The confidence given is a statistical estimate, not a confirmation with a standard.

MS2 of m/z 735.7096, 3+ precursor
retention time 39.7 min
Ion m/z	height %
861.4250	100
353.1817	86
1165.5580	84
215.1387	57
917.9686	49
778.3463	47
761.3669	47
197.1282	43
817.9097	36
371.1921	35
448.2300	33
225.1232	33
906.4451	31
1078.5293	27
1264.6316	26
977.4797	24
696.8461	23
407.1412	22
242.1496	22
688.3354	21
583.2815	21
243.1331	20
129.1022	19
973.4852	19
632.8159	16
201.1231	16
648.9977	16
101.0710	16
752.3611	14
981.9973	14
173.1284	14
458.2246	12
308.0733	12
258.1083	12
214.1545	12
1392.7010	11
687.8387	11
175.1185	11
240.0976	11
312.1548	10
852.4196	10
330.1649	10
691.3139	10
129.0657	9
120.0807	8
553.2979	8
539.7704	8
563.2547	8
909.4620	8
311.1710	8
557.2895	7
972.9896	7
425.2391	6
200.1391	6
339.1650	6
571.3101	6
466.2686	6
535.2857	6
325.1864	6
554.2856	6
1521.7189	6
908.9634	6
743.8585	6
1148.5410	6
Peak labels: 175.12 y1 +R | 448.23 y3 +SW | 563.25 y4 +D | 691.31 y5 +Q | 778.35 y6 +S | 906.45 y7 +K | 977.48 y8 +A | 1078.53 y9 +T | 539.77 y9(2+) | 1165.56 y10 +S | 583.28 y10(2+) | 1264.63 y11 +V | 632.82 y11(2+) | 696.85 y12(2+) +Q | 1521.72 y13 +E | 761.37 y13(2+) | 817.91 y14(2+) +L | 861.43 y15(2+) +S | 917.97 y16(2+) +L | 982.00 y17(2+) +Q | 243.13 b2 +EL | 371.19 b3 +Q | 571.31 b5 +LS | 1148.54 y10-NH3 | 687.84 y12-H2O(2+) | 688.34 y12-NH3(2+) | 752.36 y13-H2O(2+) | 852.42 y15-H2O(2+) | 908.96 y16-H2O(2+) | 909.46 y16-NH3(2+) | 972.99 y17-H2O(2+) | 973.49 y17-NH3(2+) | 225.12 b2-H2O | 353.18 b3-H2O | 466.27 b4-H2O | 553.30 b5-H2O | 554.29 b5-NH3 | 215.14 a2 | 173.13 internal LS-CO | 200.14 internal AK | 201.12 internal LS | 214.15 internal LQ-CO | 240.10 internal EQ-H2O | 242.15 internal LQ | 258.11 internal EQ | 312.15 internal SLE-H2O | 330.16 internal SLE | 458.22 internal SLEQ | 101.07 Imm-Q
Match: ELQLSLEQVSTAKSQDSWR
Conf.: very high
Mods: none; Elemental formula: C94H153N27O34; Theoretical neutral mass: 2204.1073 Da; Matched intensity: 86%; Bonds covered: 16 of 18; Precursor neutral mass: 2204.107 Da; Residues whose order the peaks leave open: E1-L2, S17-W18

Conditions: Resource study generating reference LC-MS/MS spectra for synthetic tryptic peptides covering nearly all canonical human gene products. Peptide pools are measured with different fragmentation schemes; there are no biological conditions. Experimental condition: run type: standard. Peptides were fragmented with HCD. The sample consists of synthetic peptides.